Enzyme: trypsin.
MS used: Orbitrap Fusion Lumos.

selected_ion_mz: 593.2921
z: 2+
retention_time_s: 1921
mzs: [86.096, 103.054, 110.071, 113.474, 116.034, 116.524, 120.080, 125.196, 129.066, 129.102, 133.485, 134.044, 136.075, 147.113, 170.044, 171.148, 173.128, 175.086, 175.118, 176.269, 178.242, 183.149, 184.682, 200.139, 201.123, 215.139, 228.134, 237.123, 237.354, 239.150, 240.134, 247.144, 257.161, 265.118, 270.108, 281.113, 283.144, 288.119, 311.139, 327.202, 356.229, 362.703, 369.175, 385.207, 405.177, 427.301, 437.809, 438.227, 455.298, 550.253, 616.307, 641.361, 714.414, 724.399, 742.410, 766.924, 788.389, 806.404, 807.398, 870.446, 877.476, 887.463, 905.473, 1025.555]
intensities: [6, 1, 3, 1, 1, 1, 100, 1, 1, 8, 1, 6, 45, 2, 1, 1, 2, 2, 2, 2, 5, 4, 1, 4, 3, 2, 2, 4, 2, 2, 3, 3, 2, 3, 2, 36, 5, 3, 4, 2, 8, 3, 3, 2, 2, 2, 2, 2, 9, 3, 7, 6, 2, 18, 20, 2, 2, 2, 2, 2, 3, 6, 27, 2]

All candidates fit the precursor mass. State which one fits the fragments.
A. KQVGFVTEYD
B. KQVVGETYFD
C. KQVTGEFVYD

B. b and y ions that find a matching peak: 3 for A, 8 for B and 3 for C.

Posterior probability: 99%
Peak assignments:
* 116.034 = y1-H2O
* 120.080 = imm(F)
* 134.044 = y1
* 136.075 = imm(Y)
* 200.139 = int. QV-CO
* 228.134 = int. QV
* 237.123 = int. TY-CO
* 239.150 = b2-H2O
* 240.134 = b2-NH3
* 257.161 = b2
* 265.118 = int. TY
* 270.108 = int. GET-H2O
* 281.113 = y2
* 283.144 = int. YF-CO
* 288.119 = int. GET
* 311.139 = int. YF
* 327.202 = int. QVV
* 356.229 = b3
* 362.703 = b7-H2O(2+)
* 385.207 = int. VVGE
* 427.301 = a4
* 455.298 = b4
* 641.361 = b6
* 714.414 = a7
* 724.399 = b7-H2O
* 742.410 = b7
* 877.476 = a8
* 887.463 = b8-H2O
* 905.473 = b8